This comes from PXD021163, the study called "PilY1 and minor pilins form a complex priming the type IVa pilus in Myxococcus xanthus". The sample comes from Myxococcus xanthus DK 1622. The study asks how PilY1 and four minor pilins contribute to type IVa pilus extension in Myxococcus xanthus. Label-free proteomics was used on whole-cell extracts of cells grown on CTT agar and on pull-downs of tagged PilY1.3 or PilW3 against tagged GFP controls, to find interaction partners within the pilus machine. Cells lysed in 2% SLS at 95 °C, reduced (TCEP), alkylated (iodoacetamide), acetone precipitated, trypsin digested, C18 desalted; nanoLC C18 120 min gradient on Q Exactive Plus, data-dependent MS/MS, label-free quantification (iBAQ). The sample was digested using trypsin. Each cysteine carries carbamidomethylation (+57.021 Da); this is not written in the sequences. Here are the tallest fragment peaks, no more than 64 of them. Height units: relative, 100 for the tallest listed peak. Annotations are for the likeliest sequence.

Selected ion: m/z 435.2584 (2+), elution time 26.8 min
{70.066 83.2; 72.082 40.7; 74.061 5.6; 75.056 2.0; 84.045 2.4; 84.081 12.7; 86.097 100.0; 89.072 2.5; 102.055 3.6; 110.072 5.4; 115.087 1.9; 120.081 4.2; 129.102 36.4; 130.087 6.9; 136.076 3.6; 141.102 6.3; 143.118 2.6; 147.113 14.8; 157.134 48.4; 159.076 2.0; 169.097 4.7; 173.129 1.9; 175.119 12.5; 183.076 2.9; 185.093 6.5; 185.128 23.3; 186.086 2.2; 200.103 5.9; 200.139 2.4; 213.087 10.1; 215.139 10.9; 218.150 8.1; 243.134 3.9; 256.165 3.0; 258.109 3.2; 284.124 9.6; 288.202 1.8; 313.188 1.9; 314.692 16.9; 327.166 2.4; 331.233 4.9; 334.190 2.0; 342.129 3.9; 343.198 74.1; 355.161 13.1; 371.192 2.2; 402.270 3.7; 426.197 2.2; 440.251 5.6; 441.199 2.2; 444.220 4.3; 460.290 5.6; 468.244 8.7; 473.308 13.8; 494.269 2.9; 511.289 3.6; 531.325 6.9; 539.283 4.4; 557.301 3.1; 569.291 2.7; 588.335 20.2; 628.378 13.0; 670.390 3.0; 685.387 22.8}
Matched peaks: [(147.113, "y1 +K"), (218.150, "y2 +A"), (331.233, "y3 +L"), (402.270, "y4 +A"), (473.308, "y5 +A"), (588.335, "y6 +D"), (685.387, "y7 +P"), (343.198, "y7++"), (185.128, "b2 +LA"), (468.244, "b5 +PDA"), (539.283, "b6 +A"), (129.102, "y1-H2O"), (130.087, "y1-NH3"), (200.139, "y2-H2O"), (334.190, "y7-H2O++"), (157.134, "a2"), (440.251, "a5"), (511.289, "a6"), (141.102, "internal-AP-CO"), (169.097, "internal-AP"), (185.093, "internal-PD-CO"), (213.087, "internal-PD"), (256.165, "internal-AAL"), (258.109, "internal-DAA"), (284.124, "internal-APD"), (355.161, "internal-APDA"), (371.192, "internal-DAAL"), (70.066, "P immonium"), (84.081, "K-NH3 immonium"), (86.097, "L/I immonium")]
Interpretation: LAPDAALAK (very high)
Elemental formula: C39H68N10O12; Monoisotopic mass: 868.5018 Da; Precursor error: +0.5 ppm; Intensity explained: 75%; Cleavages seen: 7 of 8; Protein's organism: Myxococcus xanthus; Measured neutral mass: 868.502 Da; Order not fixed by the main ion series: L1-A2